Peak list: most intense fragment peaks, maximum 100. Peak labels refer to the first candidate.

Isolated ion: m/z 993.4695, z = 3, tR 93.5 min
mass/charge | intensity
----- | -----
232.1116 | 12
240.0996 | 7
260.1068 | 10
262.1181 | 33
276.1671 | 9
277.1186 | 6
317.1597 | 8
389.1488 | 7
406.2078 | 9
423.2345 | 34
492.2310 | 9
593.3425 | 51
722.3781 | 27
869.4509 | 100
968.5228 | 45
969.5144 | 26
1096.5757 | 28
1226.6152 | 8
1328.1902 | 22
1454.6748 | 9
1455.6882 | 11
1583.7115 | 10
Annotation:
276.1671 → y2
423.2345 → y3
593.3425 → y5
722.3781 → y6
869.4509 → y7
968.5228 → y8
1096.5757 → y9
1454.6748 → y12
1583.7115 → y13
262.1181 → b3
492.2310 → b5
406.2078 → y3-NH3
232.1116 → internal VC[+57.0215]-CO
260.1068 → internal VC[+57.0215]
277.1186 → internal FE
389.1488 → internal C[+57.0215]VE
1455.6882 → y12 M+1
ID: GFGMVINNGFVC[+57.0215]VENDEQVFEGIFTR (prob. 0.90)
Precursor error: +4.3 ppm; Explained intensity: 85%; Protein: Cyclic di-AMP receptor B (darB, O31698); Location: 106-131; Taxon: Bacillus subtilis; Measured neutral mass: 2977.387 Da

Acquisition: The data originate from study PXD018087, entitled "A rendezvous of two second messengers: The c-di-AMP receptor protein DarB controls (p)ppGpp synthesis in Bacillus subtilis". The sample originates from Bacillus subtilis subsp. subtilis str. 168. Pull-down eluates separated by SDS-PAGE; gel bands in-gel trypsin digested, C18 StageTip cleanup; nano-RSLC on Acclaim PepMap C18 50 cm column; Q Exactive HF or LTQ Orbitrap Velos, data-dependent top10 HCD. Sample details: strain: 168; material: affinity pull-down eluate; extract: SDS-PAGE gel band, in-gel trypsin digest. Enzyme: trypsin. Fragmentation: HCD.